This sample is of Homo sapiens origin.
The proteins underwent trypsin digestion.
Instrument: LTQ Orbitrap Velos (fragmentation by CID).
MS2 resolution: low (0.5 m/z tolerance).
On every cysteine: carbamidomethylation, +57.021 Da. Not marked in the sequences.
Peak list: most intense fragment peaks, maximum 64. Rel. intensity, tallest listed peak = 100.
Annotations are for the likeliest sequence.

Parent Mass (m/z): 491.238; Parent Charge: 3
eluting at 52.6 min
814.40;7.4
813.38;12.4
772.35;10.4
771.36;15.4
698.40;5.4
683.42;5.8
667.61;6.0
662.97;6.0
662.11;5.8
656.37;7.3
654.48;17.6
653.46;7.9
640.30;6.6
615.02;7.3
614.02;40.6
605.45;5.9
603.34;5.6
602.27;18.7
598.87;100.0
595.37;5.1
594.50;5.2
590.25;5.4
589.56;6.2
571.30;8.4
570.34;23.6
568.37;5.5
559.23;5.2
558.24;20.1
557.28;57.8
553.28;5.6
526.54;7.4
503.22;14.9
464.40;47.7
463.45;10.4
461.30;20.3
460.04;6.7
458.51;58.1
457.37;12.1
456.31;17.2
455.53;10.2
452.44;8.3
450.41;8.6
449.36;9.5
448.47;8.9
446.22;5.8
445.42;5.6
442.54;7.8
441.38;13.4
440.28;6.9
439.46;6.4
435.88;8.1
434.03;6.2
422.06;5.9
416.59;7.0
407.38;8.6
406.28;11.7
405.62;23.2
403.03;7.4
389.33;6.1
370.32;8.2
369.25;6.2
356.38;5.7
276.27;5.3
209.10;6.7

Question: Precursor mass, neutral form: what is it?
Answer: 1470.692 Da; that is (m/z − 1.00728) times 3.

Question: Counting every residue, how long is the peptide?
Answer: Length: 13 residues.

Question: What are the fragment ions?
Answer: 389.33 [y3 +GFR(+10.01)] | 503.22 [y4 +N] | 602.27 [y5 +V] | 370.32 [y6 2+ +H] | 405.62 [y7 2+ +A] | 570.34 [y10 2+ +SLE] | 598.87 [y11 2+ +G] | 662.97 [y12 2+ +Q] | 435.88 [b8 2+] | 603.34 [y5 isotope]

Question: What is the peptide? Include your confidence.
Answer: M(+15.99)QGSLEAHVNGFR(+10.01)
Assignment confidence: firm, 99%